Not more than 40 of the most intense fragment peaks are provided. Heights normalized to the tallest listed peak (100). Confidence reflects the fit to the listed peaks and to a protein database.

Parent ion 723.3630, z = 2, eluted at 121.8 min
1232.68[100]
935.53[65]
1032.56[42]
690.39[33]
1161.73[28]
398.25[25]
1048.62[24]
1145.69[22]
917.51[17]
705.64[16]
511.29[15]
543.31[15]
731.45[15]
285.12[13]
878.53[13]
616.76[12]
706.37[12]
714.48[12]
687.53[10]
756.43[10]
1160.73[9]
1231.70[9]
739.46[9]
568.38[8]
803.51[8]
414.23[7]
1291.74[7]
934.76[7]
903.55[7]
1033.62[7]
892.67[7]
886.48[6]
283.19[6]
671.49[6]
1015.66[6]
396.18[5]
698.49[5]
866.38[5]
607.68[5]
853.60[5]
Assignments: 543.31 -> y(4)+; 690.39 -> y(5)+; 803.51 -> y(6)+; 917.51 -> y(7)+; 1032.56 -> y(8)+; 1145.69 -> y(9)+; 1232.68 -> y(10)+; 616.76 -> y(10)++; 756.43 -> b(7)+; 903.55 -> b(8)+; 1160.73 -> b(10)+; 1291.74 -> b(11)+; 283.19 -> b(3)-H2O+; 511.29 -> b(5)-H2O+; 739.46 -> b(7)-NH3+; 886.48 -> b(8)-NH3+; 714.48 -> parent-H2O++; 1033.62 -> y(8)+ isotope
Peptide: NVSLDNLFEQMK(+8), probability 0.99
Chemical formula: C56[13C]6H100N14[15N]2O21S | Precursor error: +0.2 ppm | Intensity explained: 53% | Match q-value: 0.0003 | Protein match: Translation initiation factor IF-2 (infB, A6QGG8) | Location: 489-500 | Precursor neutral mass: 1444.711 Da | Residues the ladder does not order: N1-V2, E9-Q10

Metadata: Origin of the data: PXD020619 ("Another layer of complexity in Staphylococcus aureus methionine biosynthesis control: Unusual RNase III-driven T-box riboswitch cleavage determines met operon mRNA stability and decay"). The sample was taken from Staphylococcus aureus subsp. aureus str. Newman. Protease for the digest: trypsin. Which fragmentation method? CID. Fragments were measured at unit resolution, so match them within 0.5 m/z.